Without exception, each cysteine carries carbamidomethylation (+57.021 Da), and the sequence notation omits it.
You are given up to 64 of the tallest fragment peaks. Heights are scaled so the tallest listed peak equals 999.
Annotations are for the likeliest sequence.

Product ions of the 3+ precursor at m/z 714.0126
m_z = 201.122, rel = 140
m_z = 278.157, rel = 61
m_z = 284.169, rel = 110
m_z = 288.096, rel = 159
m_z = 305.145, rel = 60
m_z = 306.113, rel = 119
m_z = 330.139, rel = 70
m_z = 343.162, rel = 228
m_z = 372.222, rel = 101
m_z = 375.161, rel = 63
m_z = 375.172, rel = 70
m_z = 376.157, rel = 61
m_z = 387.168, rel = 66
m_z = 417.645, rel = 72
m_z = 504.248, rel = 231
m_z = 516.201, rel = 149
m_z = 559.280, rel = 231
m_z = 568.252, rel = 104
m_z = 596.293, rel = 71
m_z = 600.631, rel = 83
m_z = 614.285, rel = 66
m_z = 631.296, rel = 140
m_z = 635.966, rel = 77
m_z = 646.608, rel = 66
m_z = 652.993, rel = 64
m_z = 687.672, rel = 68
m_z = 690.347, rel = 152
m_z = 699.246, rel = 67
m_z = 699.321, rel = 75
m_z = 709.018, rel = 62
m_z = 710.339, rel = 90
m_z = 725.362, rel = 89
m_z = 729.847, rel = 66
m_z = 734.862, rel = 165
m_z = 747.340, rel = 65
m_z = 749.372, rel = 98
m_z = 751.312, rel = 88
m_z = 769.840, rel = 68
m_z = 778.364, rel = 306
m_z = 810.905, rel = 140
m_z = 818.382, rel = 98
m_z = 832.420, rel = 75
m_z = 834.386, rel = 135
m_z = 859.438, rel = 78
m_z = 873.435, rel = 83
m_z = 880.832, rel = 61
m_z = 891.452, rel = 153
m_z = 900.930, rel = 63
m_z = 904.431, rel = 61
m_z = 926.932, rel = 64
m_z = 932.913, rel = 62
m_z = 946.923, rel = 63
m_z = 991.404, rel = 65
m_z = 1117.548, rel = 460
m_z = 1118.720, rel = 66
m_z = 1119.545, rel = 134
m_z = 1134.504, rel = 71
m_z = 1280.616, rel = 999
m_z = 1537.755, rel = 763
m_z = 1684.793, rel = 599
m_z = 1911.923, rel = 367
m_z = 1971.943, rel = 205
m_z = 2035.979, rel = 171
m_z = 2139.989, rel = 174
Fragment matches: a2 = 201.122; y2 = 284.169; int(M[Oxidation]AS) = 306.113; b3 = 343.162; int(NLM[Oxidation]) = 375.172; y4 = 504.248; y9++ = 559.280; y11++ = 690.347; y12-NH3++ = 725.362; y6 = 778.364; y14-NH3++ = 834.386; y7 = 891.452; y9 = 1117.548; y10 = 1280.616; y13 = 1537.755; y14 = 1684.793; y16 = 1911.923
Candidate: DINLM[Oxidation]ASVYPELHHYGHK [99%]
Chemical formula: C96H142N26O28S
Theoretical neutral mass: 2139.0208 Da
Error: -2.2 ppm
Intensity explained: 55%
Backbone bonds with an ion: 11 of 17
Order not shown by the fragments: D1-I2, A6-S7, P10-E11, Y15-G16, H17-K18

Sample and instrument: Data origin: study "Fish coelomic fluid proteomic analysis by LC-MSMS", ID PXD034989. The sample was digested using trypsin. Which instrument? timsTOF Pro.